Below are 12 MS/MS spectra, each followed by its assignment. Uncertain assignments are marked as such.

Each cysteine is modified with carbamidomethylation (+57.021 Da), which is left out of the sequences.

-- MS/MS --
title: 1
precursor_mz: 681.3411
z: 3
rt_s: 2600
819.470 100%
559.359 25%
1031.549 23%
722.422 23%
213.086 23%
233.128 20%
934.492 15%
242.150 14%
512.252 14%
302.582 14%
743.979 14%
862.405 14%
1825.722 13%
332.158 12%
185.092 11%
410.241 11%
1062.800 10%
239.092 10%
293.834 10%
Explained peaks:
  559.359 y5
  722.422 y6 +Y
  819.470 y7 +P
  410.241 y7++
  934.492 y8 +D
  1031.549 y9 +P
  242.150 b2 +QL
  862.405 b8-H2O
  185.092 internal PD-CO
  213.086 internal PD
  332.158 internal PYA
Candidate: QLGFTFADMPDPYALTVR (confidence 90%)

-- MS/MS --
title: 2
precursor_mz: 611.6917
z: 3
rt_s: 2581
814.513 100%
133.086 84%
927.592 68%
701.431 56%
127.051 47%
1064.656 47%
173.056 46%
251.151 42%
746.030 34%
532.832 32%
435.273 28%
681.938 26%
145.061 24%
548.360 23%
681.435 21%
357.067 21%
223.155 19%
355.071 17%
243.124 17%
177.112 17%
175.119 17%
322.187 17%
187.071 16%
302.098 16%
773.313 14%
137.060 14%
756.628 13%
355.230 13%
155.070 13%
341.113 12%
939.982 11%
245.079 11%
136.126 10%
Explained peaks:
  175.119 y1 +R
  701.431 y6
  814.513 y7 +L
  927.592 y8 +I
  1064.656 y9 +H
  532.832 y9++
  681.435 y12++ +LAL
  173.056 b2 +GD
  302.098 b3 +E
  145.061 a2
  187.071 internal EG
  223.155 internal LH-CO
  245.079 internal DE
  251.151 internal LH
  322.187 internal ALH
  435.273 internal LALH
  681.938 y12++ isotope
Candidate: GDEGILALHILTAQLIR (confidence 99%)

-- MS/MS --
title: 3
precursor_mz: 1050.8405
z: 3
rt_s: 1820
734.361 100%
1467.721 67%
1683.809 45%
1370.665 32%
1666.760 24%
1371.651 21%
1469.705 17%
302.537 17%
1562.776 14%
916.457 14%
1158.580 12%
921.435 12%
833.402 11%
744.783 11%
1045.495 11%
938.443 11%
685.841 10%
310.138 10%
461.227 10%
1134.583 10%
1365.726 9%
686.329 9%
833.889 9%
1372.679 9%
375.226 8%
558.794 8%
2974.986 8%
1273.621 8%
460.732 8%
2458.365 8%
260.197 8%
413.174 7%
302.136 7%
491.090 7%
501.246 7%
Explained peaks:
  501.246 y3 +YYR
  916.457 y7
  1045.495 y8 +E
  1158.580 y9 +L
  1273.621 y10 +D
  1370.665 y11 +P
  685.841 y11++
  1467.721 y12 +P
  734.361 y12++
  1134.583 b10
  1683.809 b15
  921.435 b8-NH3
  460.732 b8-H2O++
  461.227 b8-NH3++
  558.794 b10-H2O++
  1666.760 b15-NH3
  833.402 b15-H2O++
  833.889 b15-NH3++
Candidate: QVEAERPQPVFTEGDPPDLETNSLYYR (confidence 90%)

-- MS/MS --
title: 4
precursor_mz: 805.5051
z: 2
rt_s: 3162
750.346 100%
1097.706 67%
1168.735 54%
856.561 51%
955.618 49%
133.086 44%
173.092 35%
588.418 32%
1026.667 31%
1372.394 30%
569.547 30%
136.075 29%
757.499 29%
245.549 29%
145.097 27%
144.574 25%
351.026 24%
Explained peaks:
  757.499 y7
  856.561 y8 +V
  1026.667 y10 +AV
  1097.706 y11 +A
  1168.735 y12 +A
  173.092 b2 +TA
  145.097 a2
Candidate: TAVGLAAAVVAVVSLLR (confidence 90%)

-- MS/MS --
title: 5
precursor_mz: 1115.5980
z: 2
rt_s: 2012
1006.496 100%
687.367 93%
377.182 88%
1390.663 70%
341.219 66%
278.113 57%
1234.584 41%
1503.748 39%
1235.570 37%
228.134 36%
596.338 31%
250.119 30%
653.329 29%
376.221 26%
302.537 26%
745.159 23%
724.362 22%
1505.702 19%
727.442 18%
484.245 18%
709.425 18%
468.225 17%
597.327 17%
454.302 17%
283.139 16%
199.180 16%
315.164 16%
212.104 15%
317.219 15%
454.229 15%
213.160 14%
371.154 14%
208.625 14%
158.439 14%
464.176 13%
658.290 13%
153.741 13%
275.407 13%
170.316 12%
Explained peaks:
  376.221 y4
  653.329 y6 +NY
  724.362 y7 +A
  1006.496 y10 +PGQ
  1234.584 y13 +GGN
  1390.663 y15 +GV
  1503.748 y16 +I
  341.219 b3 +IIN
  454.302 b4 +I
  727.442 b7 +SSV
  709.425 b7-H2O
  199.180 a2
  212.104 internal NP
  213.160 internal VI
  228.134 internal IN
  250.119 internal NY-CO
  278.113 internal NY
  283.139 internal PGQ
  315.164 internal NIS
Candidate: IINISSVIGVGGNPGQANYAASK (confidence 90%)

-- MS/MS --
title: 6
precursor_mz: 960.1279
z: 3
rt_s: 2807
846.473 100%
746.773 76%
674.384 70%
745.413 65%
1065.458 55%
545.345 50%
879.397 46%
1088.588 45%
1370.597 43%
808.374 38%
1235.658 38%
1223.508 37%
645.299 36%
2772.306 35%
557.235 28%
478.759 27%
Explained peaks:
  545.345 y5
  674.384 y6 +E
  745.413 y7 +A
  846.473 y8 +T
  1088.588 y10 +EL
  1235.658 y11 +F
  645.299 b6
  808.374 b7 +Y
  879.397 b8 +A
  1065.458 b10 +GE
  1370.597 b13 +TGF
Candidate: HSGSLYYAGETGFCLFELTAEGLVTR (confidence 90%)

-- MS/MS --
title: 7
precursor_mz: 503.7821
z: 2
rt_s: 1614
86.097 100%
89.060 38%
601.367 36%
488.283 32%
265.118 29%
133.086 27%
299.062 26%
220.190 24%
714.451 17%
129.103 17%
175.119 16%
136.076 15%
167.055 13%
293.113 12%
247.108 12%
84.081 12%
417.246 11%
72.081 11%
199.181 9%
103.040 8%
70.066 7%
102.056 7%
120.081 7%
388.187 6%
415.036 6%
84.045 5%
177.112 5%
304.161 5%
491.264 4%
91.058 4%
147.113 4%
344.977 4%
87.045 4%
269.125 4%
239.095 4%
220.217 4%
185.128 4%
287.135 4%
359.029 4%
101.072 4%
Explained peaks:
  175.119 y1 +R
  304.161 y2 +E
  417.246 y3 +L
  488.283 y4 +A
  601.367 y5 +L
  714.451 y6 +I
  293.113 b2 +EY
  287.135 y2-NH3
  388.187 b3-H2O
  102.056 a1
  265.118 a2
  185.128 internal LA
  84.045 imm E-H2O
  86.097 imm L/I
  136.076 imm Y
Candidate: EYILALER (confidence 99%)

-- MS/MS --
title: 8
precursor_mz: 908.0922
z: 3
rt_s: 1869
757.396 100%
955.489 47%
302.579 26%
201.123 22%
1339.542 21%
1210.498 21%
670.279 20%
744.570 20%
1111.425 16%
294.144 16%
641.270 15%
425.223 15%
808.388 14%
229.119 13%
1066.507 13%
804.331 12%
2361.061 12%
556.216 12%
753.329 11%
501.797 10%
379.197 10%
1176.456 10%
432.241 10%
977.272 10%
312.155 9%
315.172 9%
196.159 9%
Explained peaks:
  432.241 y4
  757.396 y7 +PPM
  379.197 y7++
  955.489 y9 +PT
  641.270 b5
  804.331 b6 +Y
  1111.425 b8 +CF
  556.216 b8++
  1210.498 b9 +V
  1339.542 b10 +E
  670.279 b10++
  315.172 y3-H2O
  1066.507 y10-H2O
  201.123 internal VT
  229.119 internal VE
  425.223 internal PPMV
Candidate: YPNHEYCFVEVTVEPTPPMVEGK (confidence 90%)

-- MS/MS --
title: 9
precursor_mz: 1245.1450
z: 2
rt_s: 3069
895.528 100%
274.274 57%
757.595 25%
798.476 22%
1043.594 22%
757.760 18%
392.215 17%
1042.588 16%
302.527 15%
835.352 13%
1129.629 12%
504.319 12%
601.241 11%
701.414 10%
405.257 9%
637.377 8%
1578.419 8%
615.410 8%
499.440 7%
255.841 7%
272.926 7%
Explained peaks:
  392.215 y4
  701.414 y7 +PLV
  798.476 y8 +P
  895.528 y9 +P
  1042.588 y10 +F
  1129.629 y11 +S
  601.241 b6
  835.352 b8 +AY
  504.319 internal PPPLV
Candidate: ADEDVAAYVAELLSFPPPLVSTGK (confidence 90%)

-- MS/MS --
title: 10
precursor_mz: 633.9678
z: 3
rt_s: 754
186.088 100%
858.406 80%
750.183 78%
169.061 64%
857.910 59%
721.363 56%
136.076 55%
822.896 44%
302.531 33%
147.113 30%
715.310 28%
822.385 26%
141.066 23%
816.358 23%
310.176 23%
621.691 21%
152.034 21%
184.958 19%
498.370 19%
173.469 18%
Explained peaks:
  147.113 y1 +K
  310.176 y2 +Y
  715.310 y6
  816.358 y7 +T
  721.363 y13++
  822.385 y15++ +SD
  857.910 y16++ +A
  186.088 b2 +GQ
  169.061 b2-NH3
  136.076 imm Y
  858.406 y16++ isotope
Candidate: GQASDARPLSTTSCSAYK (confidence 90%)

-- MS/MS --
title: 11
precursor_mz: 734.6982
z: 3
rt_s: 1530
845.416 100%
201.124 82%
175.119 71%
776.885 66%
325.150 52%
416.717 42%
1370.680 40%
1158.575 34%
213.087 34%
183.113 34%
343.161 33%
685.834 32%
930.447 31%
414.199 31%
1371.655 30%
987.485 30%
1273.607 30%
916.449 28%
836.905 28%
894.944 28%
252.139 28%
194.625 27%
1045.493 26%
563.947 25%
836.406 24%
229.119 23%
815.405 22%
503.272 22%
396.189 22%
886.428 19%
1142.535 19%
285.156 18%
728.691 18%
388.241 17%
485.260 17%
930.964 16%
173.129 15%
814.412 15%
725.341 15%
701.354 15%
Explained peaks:
  175.119 y1 +R
  388.241 y3 +GR
  194.625 y3++
  503.272 y4 +D
  252.139 y4++
  416.717 y7++ +LTD
  776.885 y13++
  845.416 y14++ +H
  894.944 y15++ +V
  987.485 y17++ +NA
  229.119 b2 +EV
  343.161 b3 +N
  414.199 b4 +A
  685.834 b12++
  485.260 y4-H2O
  814.412 y7-H2O
  815.405 y7-NH3
  836.406 y14-H2O++
  836.905 y14-NH3++
  886.428 y15-NH3++
  325.150 b3-H2O
  396.189 b4-H2O
  201.124 a2
  728.691 prec-H2O+++
  285.156 internal VNA
Candidate: EVNAVHSEYIIDLTDDGRR (confidence 99%)

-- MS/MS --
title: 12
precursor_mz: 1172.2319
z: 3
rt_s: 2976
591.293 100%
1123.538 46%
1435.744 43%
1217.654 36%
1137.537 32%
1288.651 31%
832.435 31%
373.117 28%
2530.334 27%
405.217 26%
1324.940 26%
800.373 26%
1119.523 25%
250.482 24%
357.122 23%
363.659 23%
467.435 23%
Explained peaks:
  591.293 y5
  832.435 y7 +LQ
  1217.654 y11
  1288.651 y12 +A
  1435.744 y13 +F
  1123.538 y20++
  405.217 b4
  373.117 internal PCD
Candidate: GYALLNYM[Oxidation]DVLPPMPCDLFAAQSVLQPSMTR (confidence 60%)

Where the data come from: The sample was taken from Toxoplasma gondii RH. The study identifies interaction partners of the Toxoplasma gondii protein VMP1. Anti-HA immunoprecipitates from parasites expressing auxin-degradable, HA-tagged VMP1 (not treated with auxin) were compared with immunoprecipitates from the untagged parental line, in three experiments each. Recorded for this sample: strain: RH TIR1; material: tachyzoites grown in human foreskin fibroblasts; genotype: VMP1 auxin-inducible degron, HA-tagged; treatment: no auxin (IAA); time: 48 h post-infection; extract: anti-HA immunoprecipitate. Enzymatic digestion was performed using trypsin. The fragmentation method was HCD, and the measurements were made on Q Exactive HF.